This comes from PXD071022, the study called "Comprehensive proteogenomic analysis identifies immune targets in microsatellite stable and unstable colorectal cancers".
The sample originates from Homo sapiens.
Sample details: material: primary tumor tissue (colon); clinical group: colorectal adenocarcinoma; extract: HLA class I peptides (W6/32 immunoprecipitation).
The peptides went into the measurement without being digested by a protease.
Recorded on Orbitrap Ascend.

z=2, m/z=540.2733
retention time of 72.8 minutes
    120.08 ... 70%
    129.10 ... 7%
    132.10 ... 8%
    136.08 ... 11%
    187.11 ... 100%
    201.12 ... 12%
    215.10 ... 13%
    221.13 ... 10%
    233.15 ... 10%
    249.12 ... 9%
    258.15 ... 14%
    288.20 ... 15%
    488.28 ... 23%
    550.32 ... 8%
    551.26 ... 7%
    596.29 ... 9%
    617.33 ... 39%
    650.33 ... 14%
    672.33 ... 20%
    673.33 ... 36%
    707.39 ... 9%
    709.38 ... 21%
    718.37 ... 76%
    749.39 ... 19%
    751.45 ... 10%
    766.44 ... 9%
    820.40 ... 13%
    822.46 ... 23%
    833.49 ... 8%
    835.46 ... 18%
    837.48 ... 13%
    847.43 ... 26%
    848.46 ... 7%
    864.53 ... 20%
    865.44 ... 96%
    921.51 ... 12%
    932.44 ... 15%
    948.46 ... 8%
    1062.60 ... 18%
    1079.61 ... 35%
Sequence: DVFTEAELR
Estimated probability: 0.99
Close rivals: none
Mods: none; Theoretical neutral mass: 1078.5295 Da; Precursor mass error: +2.4 ppm; From protein: Conserved oligomeric Golgi complex subunit 8 (COG8, Q96MW5); Protein's organism: Homo sapiens; Order taken from the database: D1-V2, A6-E7, L8-R9
Fragment annotation: 288.20 [y2] | 488.28 [y4] | 617.33 [y5] | 718.37 [y6] | 865.44 [y7] | 215.10 [b2] | 847.43 [y7-H2O] | 187.11 [a2] | 221.13 [int. FT-CO] | 249.12 [int. FT] | 120.08 [F immonium]